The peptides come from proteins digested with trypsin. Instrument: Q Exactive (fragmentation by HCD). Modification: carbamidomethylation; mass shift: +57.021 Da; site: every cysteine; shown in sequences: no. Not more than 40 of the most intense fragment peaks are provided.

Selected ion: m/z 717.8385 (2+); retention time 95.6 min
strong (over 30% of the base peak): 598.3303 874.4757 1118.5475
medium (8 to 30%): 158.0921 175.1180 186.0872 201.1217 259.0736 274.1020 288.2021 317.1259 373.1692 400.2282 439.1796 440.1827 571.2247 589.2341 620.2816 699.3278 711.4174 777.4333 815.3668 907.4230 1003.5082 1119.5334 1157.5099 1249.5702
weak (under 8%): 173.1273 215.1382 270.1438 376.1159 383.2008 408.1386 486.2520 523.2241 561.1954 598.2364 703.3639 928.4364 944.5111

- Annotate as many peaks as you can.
  - y1 +R, 175.1180
- y3 +PQ, 400.2282
- y5 +PT, 598.3303
- y6 +I, 711.4174
- y7 +Y, 874.4757
- y8 +E, 1003.5082
- y9 +D, 1118.5475
- y10 +M, 1249.5702
- b2 +NA, 186.0872
- b3 +M, 317.1259
- b5 +DE, 561.1954
- y3-NH3, 383.2008
- a2, 158.0921
- MDE internal, 376.1159
- DEY internal, 408.1386

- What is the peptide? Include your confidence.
  NAMDEYIPTPQR
Certainty: 99%
Alternative assignments: nothing close

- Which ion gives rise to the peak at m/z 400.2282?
  Peak at m/z 400.2282, assigned y3: the last 3 residues (PQR), charge 1+.